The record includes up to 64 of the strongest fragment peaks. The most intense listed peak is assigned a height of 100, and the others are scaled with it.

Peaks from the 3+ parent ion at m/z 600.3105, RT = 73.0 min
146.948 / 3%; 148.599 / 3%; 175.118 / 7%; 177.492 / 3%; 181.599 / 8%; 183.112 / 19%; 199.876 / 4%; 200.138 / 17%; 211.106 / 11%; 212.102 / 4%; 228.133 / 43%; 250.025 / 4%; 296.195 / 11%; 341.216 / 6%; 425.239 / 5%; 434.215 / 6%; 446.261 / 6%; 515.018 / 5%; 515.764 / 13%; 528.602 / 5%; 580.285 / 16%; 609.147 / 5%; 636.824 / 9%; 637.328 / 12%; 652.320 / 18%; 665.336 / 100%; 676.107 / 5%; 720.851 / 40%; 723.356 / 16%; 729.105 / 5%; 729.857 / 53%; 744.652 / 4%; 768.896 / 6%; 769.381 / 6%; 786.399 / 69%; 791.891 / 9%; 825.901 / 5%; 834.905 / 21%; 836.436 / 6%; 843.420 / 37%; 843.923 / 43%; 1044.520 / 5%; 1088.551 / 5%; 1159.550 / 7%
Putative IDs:
  LNLEGLEH[+57.0215]IAAFMQR (90%)
Mods: carbamidomethylation on H8
Theoretical neutral mass: 1797.9196 Da
Cleavages seen: 12 of 14
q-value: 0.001
Precursor neutral mass: 1797.910 Da
Order not fixed by the main ion series: A11-F12, M13-Q14
Peak assignments:
mz,ion
175.118,y1 +R
434.215,y3 +MQ
652.320,y5 +AF
723.356,y6 +A
836.436,y7 +I
515.764,y8^2+ +H[+57.0215]
580.285,y9^2+ +E
636.824,y10^2+ +L
665.336,y11^2+ +G
729.857,y12^2+ +E
786.399,y13^2+ +L
843.420,y14^2+ +N
228.133,b2 +LN
341.216,b3 +L
720.851,y12-H2O^2+
834.905,y14-NH3^2+
211.106,b2-NH3
200.138,a2
637.328,y10^2+ iso1
843.923,y14^2+ iso1

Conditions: The digestion used trypsin. Fragmentation was carried out by HCD, with Orbitrap Fusion Lumos as the instrument.